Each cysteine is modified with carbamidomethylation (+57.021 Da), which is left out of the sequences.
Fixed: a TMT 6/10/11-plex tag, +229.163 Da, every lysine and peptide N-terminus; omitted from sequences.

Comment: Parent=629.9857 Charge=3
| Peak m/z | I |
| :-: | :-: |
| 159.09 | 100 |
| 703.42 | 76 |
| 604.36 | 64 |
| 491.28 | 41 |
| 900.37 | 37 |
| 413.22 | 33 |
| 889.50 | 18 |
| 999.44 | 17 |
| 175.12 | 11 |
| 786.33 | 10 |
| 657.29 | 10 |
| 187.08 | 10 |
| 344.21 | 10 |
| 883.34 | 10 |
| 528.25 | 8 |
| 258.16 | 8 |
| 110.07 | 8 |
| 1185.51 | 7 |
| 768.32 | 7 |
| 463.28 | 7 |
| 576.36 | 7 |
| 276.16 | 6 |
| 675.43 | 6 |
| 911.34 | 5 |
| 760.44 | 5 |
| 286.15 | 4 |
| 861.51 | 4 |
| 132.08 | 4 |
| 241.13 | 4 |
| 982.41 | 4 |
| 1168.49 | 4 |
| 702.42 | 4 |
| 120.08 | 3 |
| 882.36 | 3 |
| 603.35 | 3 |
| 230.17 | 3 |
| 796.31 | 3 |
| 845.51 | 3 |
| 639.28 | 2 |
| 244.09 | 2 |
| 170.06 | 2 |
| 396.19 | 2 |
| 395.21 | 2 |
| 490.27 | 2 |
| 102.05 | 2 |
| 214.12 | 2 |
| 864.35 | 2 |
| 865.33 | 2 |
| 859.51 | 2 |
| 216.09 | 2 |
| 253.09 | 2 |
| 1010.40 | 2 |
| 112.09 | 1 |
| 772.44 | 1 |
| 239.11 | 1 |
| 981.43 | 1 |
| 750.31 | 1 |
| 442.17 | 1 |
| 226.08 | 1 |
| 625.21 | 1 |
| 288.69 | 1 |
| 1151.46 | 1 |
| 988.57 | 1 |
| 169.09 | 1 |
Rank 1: NFLVWVNEEDHTR, probability 99%
Observed mass: 1886.935 Da; Stretches of unproven order: none
Fragment matches:
E immonium: 102.05
H immonium: 110.07
R-NH3 immonium: 112.09
F immonium: 120.08
W immonium: 159.09
y1: 175.12
VN internal: 214.12
NE-CO internal: 216.09
NE-H2O internal: 226.08
intact tag: 230.17
HT internal: 239.11
NE internal: 244.09
DH internal: 253.09
VW-CO internal: 258.16
y2: 276.16
VW internal: 286.15
b1: 344.21
y3-H2O: 395.21
y3-NH3: 396.19
y3: 413.22
y7-NH3++: 442.17
a2: 463.28
b2: 491.28
y4: 528.25
a3: 576.36
b3: 604.36
y5-H2O: 639.28
y5: 657.29
a4: 675.43
b4: 703.42
y6-H2O: 768.32
y6: 786.33
a5: 861.51
y7-H2O: 882.36
y7-NH3: 883.34
b5: 889.50
y7: 900.37
y8-H2O: 981.43
y8-NH3: 982.41
b6: 988.57
y8: 999.44
y9-NH3: 1168.49
y9: 1185.51

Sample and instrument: Sample: Nematostella vectensis. The sample: material: decellularized mesoglea (extracellular matrix). Digestion enzyme: trypsin. MS instrument: Q Exactive.